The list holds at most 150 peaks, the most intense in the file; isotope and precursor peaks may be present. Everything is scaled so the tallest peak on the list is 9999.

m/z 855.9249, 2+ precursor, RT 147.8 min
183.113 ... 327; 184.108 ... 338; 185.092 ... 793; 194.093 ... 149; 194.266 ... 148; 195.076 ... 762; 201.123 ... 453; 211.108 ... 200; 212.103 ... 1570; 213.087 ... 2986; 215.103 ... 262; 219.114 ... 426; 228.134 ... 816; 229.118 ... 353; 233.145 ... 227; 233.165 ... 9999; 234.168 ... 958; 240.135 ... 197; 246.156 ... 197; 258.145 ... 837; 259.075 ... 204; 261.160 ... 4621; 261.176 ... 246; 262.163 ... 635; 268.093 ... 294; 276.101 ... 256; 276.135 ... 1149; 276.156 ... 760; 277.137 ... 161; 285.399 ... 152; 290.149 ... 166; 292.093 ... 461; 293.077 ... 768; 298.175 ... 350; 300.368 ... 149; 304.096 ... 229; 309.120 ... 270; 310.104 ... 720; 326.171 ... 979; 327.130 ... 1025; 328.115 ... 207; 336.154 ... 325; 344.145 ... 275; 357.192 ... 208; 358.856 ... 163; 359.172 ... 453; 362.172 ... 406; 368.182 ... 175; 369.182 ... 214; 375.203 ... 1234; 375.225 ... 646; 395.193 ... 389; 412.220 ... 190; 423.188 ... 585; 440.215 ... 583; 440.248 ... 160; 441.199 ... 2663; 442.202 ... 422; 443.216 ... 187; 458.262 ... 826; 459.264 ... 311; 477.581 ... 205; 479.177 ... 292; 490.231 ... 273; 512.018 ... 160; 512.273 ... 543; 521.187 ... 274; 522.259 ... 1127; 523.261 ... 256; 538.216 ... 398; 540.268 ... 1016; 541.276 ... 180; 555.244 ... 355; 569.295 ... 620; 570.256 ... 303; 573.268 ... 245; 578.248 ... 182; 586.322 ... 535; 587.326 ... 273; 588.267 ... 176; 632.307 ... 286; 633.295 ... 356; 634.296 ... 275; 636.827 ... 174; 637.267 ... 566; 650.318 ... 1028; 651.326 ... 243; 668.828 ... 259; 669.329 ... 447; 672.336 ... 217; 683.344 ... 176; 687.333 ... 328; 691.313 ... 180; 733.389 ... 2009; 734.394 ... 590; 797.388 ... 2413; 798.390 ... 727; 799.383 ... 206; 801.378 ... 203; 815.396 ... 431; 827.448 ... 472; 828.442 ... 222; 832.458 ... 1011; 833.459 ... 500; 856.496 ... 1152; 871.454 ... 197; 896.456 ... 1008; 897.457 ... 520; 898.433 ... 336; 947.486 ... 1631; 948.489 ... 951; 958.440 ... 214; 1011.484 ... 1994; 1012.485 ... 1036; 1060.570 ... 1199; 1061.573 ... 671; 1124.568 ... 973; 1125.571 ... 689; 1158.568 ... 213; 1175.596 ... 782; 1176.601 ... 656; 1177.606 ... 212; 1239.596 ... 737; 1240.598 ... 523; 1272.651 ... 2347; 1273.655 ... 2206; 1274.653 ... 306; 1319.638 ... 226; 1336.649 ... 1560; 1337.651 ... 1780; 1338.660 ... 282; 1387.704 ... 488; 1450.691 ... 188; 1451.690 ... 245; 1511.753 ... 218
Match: FLNPDIDVFQM[Oxidation]VEK, 99%
Formula: C78H119N17O24S; Calculated mass: 1709.8335 Da; Intensity explained: 76%; Source protein: S-adenosylmethionine:tRNA ribosyltransferase-isomerase (queA-2, Q8KCU4); Protein's organism: Chlorobaculum tepidum; Precursor neutral mass: 1709.835 Da; Residues the ladder does not order: F1-L2, E13-K14
Assignments:
  184.11 int. NP-28
  185.09 int. PD-28
  201.12 int. DI-28
  212.10 int. NP
  213.09 int. PD
  215.10 int. DV
  228.13 int. LN
  229.12 int. DI
  233.17 a2
  234.17 a2+i
  258.15 y2-18
  261.16 b2
  262.16 b2+i
  276.10 int. QM[Oxidation]
  276.14 int. FQ
  276.16 y2
  277.14 int. FQ+i
  326.17 int. PDI
  327.13 int. NPD
  344.15 int. DID
  357.19 b3-18
  362.17 int. DVF
  375.20 b3
  375.23 y3
  440.22 y7-17(2+)
  441.20 int. PDID
  442.20 int. PDID+i
  443.22 int. DIDV
  458.26 y4-64
  459.26 y4-64+i
  490.23 int. DVFQ
  522.26 y4
  523.26 y4+i
  540.27 int. PDIDV
  541.28 int. PDIDV+i
  570.26 b5-17
  586.32 y5-64
  587.33 y5-64+i
  632.31 y5-18
  633.30 y5-17
  634.30 y5-17+i
  636.83 y11-64(2+)
  650.32 y5
  651.33 y5+i
  668.83 y11(2+)
  683.34 b6-17
  687.33 int. PDIDVF
  733.39 y6-64
  734.39 y6-64+i
  797.39 y6
  798.39 y6+i
  815.40 b7
  832.46 y7-64
  833.46 y7-64+i
  896.46 y7
  897.46 y7+i
  947.49 y8-64
  948.49 y8-64+i
  1011.48 y8
  1012.49 y8+i
  1060.57 y9-64
  1061.57 y9-64+i
  1124.57 y9
  1125.57 y9+i
  1175.60 y10-64
  1176.60 y10-64+i
  1177.61 y10-64+2i
  1239.60 y10
  1240.60 y10+i
  1272.65 y11-64
  1273.66 y11-64+i
  1274.65 y11-64+2i
  1450.69 y12
  1451.69 y12+i

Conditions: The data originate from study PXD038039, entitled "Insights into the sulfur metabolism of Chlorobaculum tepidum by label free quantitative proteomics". The biological source of the sample is Chlorobaculum tepidum TLS. Experimental condition: material: whole cell lysate; time: 40 hours post incubation. Digestion: trypsin. Tandem mass spectra were obtained by HCD.